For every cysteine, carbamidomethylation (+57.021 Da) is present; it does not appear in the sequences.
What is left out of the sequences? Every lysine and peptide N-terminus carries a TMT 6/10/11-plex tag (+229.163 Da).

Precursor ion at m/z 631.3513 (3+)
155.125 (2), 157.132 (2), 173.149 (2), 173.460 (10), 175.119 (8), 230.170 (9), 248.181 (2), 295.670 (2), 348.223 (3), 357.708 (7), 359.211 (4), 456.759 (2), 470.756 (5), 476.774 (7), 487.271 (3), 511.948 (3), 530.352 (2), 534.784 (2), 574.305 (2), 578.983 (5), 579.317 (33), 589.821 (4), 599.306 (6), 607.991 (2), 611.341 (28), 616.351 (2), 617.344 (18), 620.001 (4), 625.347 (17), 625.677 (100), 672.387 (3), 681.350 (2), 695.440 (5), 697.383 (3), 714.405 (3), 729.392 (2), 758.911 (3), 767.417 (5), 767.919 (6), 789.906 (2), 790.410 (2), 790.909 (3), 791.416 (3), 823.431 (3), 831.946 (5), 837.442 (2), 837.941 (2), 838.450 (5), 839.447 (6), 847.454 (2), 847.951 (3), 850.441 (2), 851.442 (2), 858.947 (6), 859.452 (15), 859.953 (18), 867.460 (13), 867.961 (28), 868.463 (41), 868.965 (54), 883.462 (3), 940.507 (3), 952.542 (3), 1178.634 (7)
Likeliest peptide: EQARPEQEYKR
Estimated probability: 99%
PTMs: only the fixed ones | Calculated mass: 1891.0318 Da | Mass error: +0.2 ppm
Peak annotations:
155.125 2 ?
157.132 2 ?
173.149 2 ?
173.460 10 ?
175.119 8 y1
230.170 9 intact tag
248.181 2 ?
295.670 2 ?
348.223 3 y3++
357.708 7 b4++
359.211 4 b1
456.759 2 ?
470.756 5 b6++
476.774 7 y5++
487.271 3 b2
511.948 3 y10+++
530.352 2 ?
534.784 2 b7++
574.305 2 ?
578.983 5 ?
579.317 33 ?
589.821 4 y7++
599.306 6 b8++
607.991 2 ?
611.341 28 ?
616.351 2 ?
617.344 18 ?
620.001 4 ?
625.347 17 parent-H2O+++
625.677 100 parent-NH3+++
672.387 3 ?
681.350 2 ?
695.440 5 y3
697.383 3 b4-NH3
714.405 3 b4
729.392 2 ?
758.911 3 y10-NH3++
767.417 5 y10++
767.919 6 y10++ isotope
789.906 2 ?
790.410 2 ?
790.909 3 ?
791.416 3 ?
823.431 3 ?
831.946 5 ?
837.442 2 ?
837.941 2 ?
838.450 5 ?
839.447 6 ?
847.454 2 ?
847.951 3 ?
850.441 2 ?
851.442 2 ?
858.947 6 ?
859.452 15 ?
859.953 18 ?
867.460 13 ?
867.961 28 ?
868.463 41 ?
868.965 54 ?
883.462 3 ?
940.507 3 b6
952.542 3 y5
1178.634 7 y7

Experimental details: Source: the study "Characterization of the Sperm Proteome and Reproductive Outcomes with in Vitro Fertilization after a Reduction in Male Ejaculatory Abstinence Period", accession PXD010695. organism=Homo sapiens. Sample conditions: material: sperm from semen; clinical group: normal. For digestion, trypsin was used. Fragmentation by HCD; spectra measured on Orbitrap Fusion.